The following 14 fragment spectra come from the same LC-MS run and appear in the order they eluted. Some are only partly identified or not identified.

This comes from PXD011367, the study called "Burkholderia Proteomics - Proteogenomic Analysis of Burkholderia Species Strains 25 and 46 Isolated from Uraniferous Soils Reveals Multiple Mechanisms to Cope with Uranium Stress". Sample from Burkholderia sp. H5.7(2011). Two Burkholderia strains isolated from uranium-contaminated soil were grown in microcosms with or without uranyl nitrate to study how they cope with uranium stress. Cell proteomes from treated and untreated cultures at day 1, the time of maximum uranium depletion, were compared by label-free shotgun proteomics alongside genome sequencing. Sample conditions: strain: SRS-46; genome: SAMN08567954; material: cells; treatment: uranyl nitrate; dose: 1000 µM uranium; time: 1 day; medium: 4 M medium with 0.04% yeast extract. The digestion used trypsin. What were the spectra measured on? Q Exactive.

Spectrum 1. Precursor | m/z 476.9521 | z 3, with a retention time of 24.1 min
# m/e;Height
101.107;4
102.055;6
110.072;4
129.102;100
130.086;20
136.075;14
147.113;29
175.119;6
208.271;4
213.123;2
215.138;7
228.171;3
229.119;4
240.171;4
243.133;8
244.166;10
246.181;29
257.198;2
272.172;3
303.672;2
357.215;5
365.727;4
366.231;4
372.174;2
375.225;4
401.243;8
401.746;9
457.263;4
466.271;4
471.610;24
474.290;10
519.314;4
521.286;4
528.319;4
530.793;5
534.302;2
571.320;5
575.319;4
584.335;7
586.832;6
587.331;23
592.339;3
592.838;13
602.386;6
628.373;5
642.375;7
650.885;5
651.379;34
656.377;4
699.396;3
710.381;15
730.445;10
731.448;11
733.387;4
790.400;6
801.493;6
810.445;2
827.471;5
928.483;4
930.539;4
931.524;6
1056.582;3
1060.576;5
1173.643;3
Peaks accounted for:
ion	m/z
a1	101.107
Imm-E	102.055
Imm-H	110.072
b2^2	129.102
y1-17	130.086
y1	147.113
b2-17	240.171
b2	257.198
y5-17^2	303.672
y10-18^2	521.286
y11^2	586.832
y12^2	650.885
Candidates, best first: {"KKLPPGANPEHLK": "75%"}

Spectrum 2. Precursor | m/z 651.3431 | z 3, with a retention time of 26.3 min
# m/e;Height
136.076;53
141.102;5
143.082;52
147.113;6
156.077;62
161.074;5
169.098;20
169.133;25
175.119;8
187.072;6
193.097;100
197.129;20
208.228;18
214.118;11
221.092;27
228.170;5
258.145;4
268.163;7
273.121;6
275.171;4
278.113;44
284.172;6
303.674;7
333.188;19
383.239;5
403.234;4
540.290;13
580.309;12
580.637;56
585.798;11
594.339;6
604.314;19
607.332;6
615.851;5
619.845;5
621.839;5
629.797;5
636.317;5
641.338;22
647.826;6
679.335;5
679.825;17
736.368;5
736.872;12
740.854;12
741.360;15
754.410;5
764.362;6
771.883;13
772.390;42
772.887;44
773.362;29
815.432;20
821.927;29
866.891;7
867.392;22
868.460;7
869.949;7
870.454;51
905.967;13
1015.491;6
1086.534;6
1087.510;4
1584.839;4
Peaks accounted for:
ion	m/z
b2	143.082
y1	156.077
b3	214.118
y2	284.172
y3	383.239
y11^2	585.798
y14^2	736.368
y15^2	771.883
y17^2	869.949
Candidates, best first: {"AAAPVAETAKDAGSTEVVKH": "90%"}
Apparently also in the isolation window: GYGM(ox)GESGQAMNITHQQK (3+), giving y1 147.113, b2 221.092, y2 275.171, b3 278.113, y4 540.290, y5 641.338, y7 868.460

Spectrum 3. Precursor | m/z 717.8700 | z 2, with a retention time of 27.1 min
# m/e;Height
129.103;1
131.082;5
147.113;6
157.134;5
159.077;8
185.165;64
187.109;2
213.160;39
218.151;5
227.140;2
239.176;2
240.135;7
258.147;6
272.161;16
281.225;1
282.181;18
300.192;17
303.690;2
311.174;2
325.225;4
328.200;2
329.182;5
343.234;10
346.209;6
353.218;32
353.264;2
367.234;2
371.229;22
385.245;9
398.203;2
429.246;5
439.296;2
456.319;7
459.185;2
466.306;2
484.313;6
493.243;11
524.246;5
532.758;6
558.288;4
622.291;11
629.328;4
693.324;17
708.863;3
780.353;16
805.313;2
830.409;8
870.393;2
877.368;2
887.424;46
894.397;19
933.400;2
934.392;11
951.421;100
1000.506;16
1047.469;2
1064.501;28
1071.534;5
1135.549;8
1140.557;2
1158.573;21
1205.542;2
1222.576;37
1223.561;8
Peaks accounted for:
ion	m/z
y1-18	129.103
SA-28 internal	131.082
y1	147.113
SA internal	159.077
a2	185.165
VS internal	187.109
b2	213.160
y2	218.151
VSA-18 internal	240.135
VSA internal	258.147
SAI internal	272.161
b3-18	282.181
b3	300.192
y3-18	328.200
y3-17	329.182
a4	343.234
y3	346.209
b4-18	353.218
b4	371.229
y4-64	429.246
a5	456.319
b5-18	466.306
b5	484.313
y4	493.243
y10-17^2	524.246
y10^2	532.758
y5-64	558.288
y5	622.291
y6-64	629.328
y6	693.324
parent-18^2	708.863
y7	780.353
y8-17	877.368
y9-64	887.424
y8	894.397
y9-18	933.400
y9-17	934.392
y9	951.421
y10-64	1000.506
y10-17	1047.469
y10	1064.501
y11	1135.549
y12-64	1158.573
y12-17	1205.542
y12	1222.576
Candidates, best first: {"LVSAIGNSAEM(ox)QAK": "99%"}

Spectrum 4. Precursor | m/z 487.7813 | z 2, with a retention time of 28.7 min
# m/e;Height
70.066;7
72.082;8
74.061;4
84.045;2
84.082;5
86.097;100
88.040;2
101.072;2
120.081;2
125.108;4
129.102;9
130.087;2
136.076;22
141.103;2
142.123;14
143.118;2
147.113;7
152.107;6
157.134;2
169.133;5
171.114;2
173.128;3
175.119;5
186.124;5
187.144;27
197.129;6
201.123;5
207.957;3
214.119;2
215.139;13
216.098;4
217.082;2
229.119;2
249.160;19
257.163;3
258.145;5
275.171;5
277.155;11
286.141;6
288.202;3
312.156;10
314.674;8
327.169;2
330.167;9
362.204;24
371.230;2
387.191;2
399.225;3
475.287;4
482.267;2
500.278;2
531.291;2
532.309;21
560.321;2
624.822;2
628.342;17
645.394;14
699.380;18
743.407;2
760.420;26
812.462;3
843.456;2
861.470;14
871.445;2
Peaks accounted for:
ion	m/z
Imm-T	74.061
Imm-Q-17	84.045
Imm-K-17	84.082
Imm-L/I	86.097
Imm-D	88.040
Imm-Q	101.072
y1-18	129.102
y1-17	130.087
LG-28 internal	143.118
y1	147.113
LG internal	171.114
IS-28 internal	173.128
a2	187.144
b2-18	197.129
IS internal	201.123
b2	215.139
SQ internal	216.098
TD internal	217.082
DL internal	229.119
y2-18	257.163
y2-17	258.145
y2	275.171
DLG internal	286.141
b3-18	312.156
b3	330.167
y3	362.204
LGIS internal	371.230
TDLG internal	387.191
DLGI internal	399.225
y4	475.287
y5	532.309
y6	645.394
y7	760.420
y8-18	843.456
y8	861.470
Candidates, best first: {"LTDLGISQK": "99%"}

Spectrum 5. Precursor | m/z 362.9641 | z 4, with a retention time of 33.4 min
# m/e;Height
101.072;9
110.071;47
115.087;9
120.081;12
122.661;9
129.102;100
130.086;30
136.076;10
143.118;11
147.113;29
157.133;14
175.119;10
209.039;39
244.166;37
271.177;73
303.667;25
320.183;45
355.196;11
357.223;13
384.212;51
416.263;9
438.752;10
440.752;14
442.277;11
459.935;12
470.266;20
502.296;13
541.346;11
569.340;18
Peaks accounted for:
ion	m/z
Imm-Q	101.072
Imm-H	110.071
y1-18	129.102
y1-17	130.086
y1	147.113
a2	157.133
y5^2	320.183
y7^2	384.212
y8^2	440.752
a4	442.277
y12^3	459.935
b4	470.266
y4	502.296
a5	541.346
b5	569.340
Candidates, best first: {"ALREVLGAHVQQK": "99%"}

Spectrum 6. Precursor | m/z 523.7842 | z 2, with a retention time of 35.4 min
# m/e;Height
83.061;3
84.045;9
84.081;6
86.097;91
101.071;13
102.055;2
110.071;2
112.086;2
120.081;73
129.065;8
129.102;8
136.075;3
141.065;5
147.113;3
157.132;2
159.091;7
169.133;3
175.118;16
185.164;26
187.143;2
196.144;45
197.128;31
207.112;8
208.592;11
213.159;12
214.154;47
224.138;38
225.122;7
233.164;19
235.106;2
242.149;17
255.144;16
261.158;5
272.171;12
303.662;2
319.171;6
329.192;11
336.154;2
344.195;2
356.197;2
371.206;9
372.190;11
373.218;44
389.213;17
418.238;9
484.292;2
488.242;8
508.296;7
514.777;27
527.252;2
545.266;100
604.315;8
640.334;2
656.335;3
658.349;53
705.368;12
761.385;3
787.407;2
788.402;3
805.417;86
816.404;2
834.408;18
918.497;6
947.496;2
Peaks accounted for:
ion	m/z
Imm-Q-17	84.045
Imm-L/I	86.097
a1	101.071
Imm-R-17	112.086
Imm-F	120.081
y1	175.118
a2	214.154
b2-18	224.138
b2-17	225.122
LF-28 internal	233.164
b2	242.149
y2-17	255.144
LF internal	261.158
y2	272.171
b3-18	371.206
b3-17	372.190
y3	373.218
b3	389.213
b4-18	484.292
y4	488.242
parent-18^2	514.777
y5-18	527.252
y5	545.266
y6-18	640.334
b6-18	656.335
y6	658.349
y7-18	787.407
y7	805.417
y8	918.497
Candidates, best first: {"QLFIGDTPR": "99%"}

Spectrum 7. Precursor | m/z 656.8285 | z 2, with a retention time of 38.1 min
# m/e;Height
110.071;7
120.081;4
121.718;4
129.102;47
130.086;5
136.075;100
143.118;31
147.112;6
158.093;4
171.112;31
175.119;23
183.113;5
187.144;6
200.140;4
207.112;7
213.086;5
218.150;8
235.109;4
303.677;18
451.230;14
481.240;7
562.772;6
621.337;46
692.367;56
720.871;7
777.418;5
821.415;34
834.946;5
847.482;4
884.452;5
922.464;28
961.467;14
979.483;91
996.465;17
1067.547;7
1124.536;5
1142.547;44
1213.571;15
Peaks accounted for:
ion	m/z
Imm-F	120.081
Imm-Y	136.075
a2	143.118
y1-17	158.093
b2	171.112
y1	175.119
AY-28 internal	207.112
AY internal	235.109
y3	451.230
y9-18^2	481.240
y10-18^2	562.772
y5	621.337
y6	692.367
y7	821.415
y8	922.464
y9-18	961.467
y9	979.483
y10-18	1124.536
y10	1142.547
Candidates, best first: {"VAYGTEAGLFER": "99%"}

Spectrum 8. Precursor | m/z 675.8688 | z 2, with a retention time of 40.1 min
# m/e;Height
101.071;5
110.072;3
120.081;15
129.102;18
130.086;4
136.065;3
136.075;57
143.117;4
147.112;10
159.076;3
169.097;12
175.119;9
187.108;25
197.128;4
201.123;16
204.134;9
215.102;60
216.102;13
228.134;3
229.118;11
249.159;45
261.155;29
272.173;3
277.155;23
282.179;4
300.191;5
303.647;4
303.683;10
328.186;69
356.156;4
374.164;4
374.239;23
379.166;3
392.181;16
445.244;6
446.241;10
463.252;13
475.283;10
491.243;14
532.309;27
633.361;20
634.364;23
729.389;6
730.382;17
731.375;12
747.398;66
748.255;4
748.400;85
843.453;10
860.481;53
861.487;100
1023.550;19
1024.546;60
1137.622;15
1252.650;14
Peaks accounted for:
ion	m/z
y1-18	129.102
y1-17	130.086
Imm-Y	136.075
y1	147.112
TG internal	159.076
a2	187.108
DL-28 internal	201.123
y2	204.134
b2	215.102
IN internal	228.134
DL internal	229.118
LY-28 internal	249.159
y3	261.155
LY internal	277.155
a3	300.191
b3	328.186
NTGT internal	374.164
y4	374.239
DLY internal	392.181
y5	475.283
y6	532.309
y7	633.361
y8-18	729.389
y8	747.398
y9-17	843.453
y9	860.481
y10	1023.550
Candidates, best first: {"VDLYINTGTLGGK": "99%"}

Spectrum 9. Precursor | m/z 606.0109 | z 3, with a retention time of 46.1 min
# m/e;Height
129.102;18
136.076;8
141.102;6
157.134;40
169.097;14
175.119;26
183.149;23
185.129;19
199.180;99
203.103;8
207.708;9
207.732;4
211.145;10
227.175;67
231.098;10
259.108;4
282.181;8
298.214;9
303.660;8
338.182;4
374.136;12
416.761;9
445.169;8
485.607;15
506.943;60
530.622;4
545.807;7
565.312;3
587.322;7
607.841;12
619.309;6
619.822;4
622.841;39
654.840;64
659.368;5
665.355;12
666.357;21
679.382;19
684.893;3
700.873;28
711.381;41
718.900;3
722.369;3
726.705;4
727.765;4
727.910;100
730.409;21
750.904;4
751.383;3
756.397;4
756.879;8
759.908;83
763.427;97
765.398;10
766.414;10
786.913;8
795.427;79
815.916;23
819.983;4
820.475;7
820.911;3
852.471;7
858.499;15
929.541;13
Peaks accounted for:
ion	m/z
y1	175.119
a2	199.180
b2	227.175
IAP internal	282.181
b3	298.214
y7^2	416.761
y13^3	506.943
y14^3	530.622
y9^2	545.807
y11-64^2	622.841
y11^2	654.840
y12-64^2	679.382
y12^2	711.381
y13-64^2	727.910
y13-18^2	750.904
b14-17^2	756.397
y13^2	759.908
y14-64^2	763.427
y14-17^2	786.913
y14^2	795.427
Candidates, best first: {"LIAPIAM(ox)EEGLRFAIR": "90%"}
Apparently also in the isolation window: ALTEADGDLAKAEELLR (3+), giving b2 185.129, y5 659.368, y6 730.409, y7 858.499, y8 929.541

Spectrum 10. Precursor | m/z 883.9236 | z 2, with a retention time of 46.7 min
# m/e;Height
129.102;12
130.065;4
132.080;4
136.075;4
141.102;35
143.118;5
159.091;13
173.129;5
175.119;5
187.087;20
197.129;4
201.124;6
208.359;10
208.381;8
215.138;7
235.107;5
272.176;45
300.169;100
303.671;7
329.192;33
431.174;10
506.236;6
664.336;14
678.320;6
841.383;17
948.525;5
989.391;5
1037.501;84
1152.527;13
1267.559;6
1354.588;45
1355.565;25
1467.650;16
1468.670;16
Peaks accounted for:
ion	m/z
Imm-Y	136.075
Imm-W	159.091
SL-28 internal	173.129
y1	175.119
SL internal	201.124
AY internal	235.107
y2	272.176
b2	300.169
y9	1037.501
y12	1354.588
y13	1467.650
Candidates, best first: {"WLIEGMAYSLSEDPR": "90%"}

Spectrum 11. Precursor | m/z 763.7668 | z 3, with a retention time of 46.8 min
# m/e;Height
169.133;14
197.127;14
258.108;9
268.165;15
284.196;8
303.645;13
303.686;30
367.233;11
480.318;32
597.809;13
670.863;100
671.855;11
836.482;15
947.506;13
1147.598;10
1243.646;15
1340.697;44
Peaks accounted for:
ion	m/z
a2	169.133
b2	197.127
GAE internal	258.108
PVA internal	268.165
VAL internal	284.196
b4	367.233
b5	480.318
y13^2	670.863
b9	836.482
y12	1243.646
y13	1340.697
Candidates, best first: {"VPVALVGAELPPAEEGGKPFAIK": "90%"}

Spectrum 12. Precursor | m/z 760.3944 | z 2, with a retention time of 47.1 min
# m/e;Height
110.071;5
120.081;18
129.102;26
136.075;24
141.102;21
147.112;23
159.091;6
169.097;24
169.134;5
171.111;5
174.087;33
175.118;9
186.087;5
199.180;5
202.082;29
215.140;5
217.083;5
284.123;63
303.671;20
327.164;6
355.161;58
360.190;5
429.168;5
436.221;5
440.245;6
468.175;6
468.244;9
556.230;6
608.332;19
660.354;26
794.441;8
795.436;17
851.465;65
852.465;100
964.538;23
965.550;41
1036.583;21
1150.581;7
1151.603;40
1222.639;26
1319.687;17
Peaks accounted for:
ion	m/z
y1-18	129.102
Imm-Y	136.075
y1	147.112
a2	174.087
b2	202.082
PAD internal	284.123
PADA internal	355.161
b5-17	468.175
PADAI internal	468.244
b6	556.230
y5	608.332
y7	794.441
y8	851.465
y9	964.538
Candidates, best first: {"NSPADAIGSVANYLK": "90%"}

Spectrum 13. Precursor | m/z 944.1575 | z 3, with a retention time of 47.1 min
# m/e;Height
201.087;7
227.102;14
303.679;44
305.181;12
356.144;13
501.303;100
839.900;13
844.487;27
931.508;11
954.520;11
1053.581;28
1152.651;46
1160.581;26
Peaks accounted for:
ion	m/z
AE internal	201.087
PE internal	227.102
y3	305.181
PEE internal	356.144
y5	501.303
y16^2	839.900
y8	844.487
y9	931.508
b9	954.520
b10	1053.581
b11	1152.651
y12	1160.581
Candidates, best first: {"VKQELVAEGVVPEEYGGDSPFVPVSAK": "90%"}

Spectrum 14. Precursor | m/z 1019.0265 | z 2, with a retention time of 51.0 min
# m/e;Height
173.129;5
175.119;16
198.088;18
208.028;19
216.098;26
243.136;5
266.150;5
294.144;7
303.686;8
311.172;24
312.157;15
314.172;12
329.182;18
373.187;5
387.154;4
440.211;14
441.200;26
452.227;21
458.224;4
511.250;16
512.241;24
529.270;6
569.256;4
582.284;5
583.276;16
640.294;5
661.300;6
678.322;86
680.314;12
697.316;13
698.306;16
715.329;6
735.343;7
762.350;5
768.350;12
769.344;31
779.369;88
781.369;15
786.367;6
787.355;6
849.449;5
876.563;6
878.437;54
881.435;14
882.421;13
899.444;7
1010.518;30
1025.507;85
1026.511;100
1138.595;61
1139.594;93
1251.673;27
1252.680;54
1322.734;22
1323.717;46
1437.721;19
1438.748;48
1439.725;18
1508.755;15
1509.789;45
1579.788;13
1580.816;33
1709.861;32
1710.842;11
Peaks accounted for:
ion	m/z
y1	175.119
b2-18	198.088
b2	216.098
IE internal	243.136
b3-18	311.172
b3-17	312.157
IEA internal	314.172
b3	329.182
EAAD internal	387.154
b4-18	440.211
b4-17	441.200
y3	452.227
b4	458.224
b5-18	511.250
b5-17	512.241
b5	529.270
b6-18	582.284
b6-17	583.276
y5-17	661.300
y5	678.322
b7-18	697.316
b7-17	698.306
b7	715.329
y6-17	762.350
b8-18	768.350
b8-17	769.344
y6	779.369
b8	786.367
y7	878.437
b9-18	881.435
b9-17	882.421
b9	899.444
parent-17^2	1010.518
y8	1025.507
y8 M+1	1026.511
y9	1138.595
y10	1251.673
y11	1322.734
y12	1437.721
b14-18	1438.748
b14-17	1439.725
y13	1508.755
y14	1579.788
Candidates, best first: {"QSIEAADALLFVTPEYNR": "99%"}